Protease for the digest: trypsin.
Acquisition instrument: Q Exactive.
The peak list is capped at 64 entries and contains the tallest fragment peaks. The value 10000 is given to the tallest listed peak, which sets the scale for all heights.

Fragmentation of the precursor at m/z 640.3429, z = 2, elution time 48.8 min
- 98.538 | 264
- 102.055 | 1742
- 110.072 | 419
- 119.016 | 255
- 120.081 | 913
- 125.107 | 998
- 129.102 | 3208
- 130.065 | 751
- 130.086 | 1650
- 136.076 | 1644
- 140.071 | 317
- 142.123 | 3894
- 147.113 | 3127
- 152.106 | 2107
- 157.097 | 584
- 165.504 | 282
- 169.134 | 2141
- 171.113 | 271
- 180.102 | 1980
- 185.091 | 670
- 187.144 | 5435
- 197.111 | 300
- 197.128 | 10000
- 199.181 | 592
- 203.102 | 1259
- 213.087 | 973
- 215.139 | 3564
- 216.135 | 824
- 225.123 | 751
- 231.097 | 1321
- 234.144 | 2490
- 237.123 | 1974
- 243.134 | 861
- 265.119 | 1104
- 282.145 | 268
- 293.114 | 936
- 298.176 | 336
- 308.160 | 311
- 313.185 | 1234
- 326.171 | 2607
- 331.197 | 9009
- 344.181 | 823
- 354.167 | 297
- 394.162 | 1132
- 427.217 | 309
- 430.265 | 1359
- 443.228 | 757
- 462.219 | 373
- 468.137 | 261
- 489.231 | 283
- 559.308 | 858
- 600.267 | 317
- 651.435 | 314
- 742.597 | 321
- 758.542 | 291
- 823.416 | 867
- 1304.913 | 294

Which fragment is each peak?
  147.113 y1
  234.144 y2
  331.197 y3
  430.265 y4
  559.308 y5
  823.416 y7
  215.139 b2
  344.181 b3
  129.102 y1-H2O
  130.086 y1-NH3
  216.135 y2-H2O
  313.185 y3-H2O
  197.128 b2-H2O
  326.171 b3-H2O
  187.144 a2
  157.097 int PS-CO
  185.091 int PS
  203.102 int TE-CO
  213.087 int TE-H2O
  225.123 int EL-H2O
  231.097 int TE
  237.123 int TY-CO
  243.134 int EL
  265.119 int TY
  293.114 int YE
  394.162 int TYE
  489.231 int YEVP
  102.055 imm(E)
  136.076 imm(Y)

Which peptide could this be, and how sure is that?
{"LTELTYEVPSK": "high, 99%"}

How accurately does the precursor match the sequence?
The calculated value is m/z 640.3426, and the resulting error is +0.4 ppm.

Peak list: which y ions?
y1, y2, y3, y4, y5 and y7.